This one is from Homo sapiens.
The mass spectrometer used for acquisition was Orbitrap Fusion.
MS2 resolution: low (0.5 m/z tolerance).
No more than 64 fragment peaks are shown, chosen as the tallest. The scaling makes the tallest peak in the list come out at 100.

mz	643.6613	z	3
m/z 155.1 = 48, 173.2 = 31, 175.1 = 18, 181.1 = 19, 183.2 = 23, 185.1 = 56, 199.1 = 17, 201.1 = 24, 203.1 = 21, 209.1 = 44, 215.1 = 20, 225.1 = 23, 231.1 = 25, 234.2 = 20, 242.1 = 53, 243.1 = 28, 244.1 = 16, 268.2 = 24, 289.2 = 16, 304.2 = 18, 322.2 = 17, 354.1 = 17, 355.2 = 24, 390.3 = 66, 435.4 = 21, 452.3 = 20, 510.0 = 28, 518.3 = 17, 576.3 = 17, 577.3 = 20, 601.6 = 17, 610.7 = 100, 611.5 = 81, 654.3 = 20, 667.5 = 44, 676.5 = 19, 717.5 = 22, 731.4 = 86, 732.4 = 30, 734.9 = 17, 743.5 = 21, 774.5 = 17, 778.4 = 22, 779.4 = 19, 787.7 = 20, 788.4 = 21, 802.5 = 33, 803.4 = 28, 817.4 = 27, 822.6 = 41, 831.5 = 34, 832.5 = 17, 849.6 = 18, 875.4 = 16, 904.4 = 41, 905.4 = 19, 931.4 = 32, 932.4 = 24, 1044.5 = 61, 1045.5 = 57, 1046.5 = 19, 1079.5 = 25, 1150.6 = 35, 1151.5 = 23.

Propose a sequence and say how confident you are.
1) SDR[Label:13C(6)15N(4)]R[Label:13C(6)15N(4)]EDYYDIQLSIK[Label:13C(6)15N(2)] | confident

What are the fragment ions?
  155.1 y1
  268.2 y2
  355.2 y3
  1150.6 y9
  203.1 b2
  390.3 b6^2+
  610.7 b9^2+
  667.5 b10^2+
  731.4 b11^2+
  831.5 b13^2+
  518.3 b4-17
  822.6 b13-18^2+
  175.1 a2
  185.1 b3^2+ or b2-18
  576.3 y9^2+ or y13^3+
  1151.5 y9 isotope

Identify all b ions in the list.
b2, b6, b9, b10, b11 and b13.

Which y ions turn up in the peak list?
y1, y2, y3 and y9.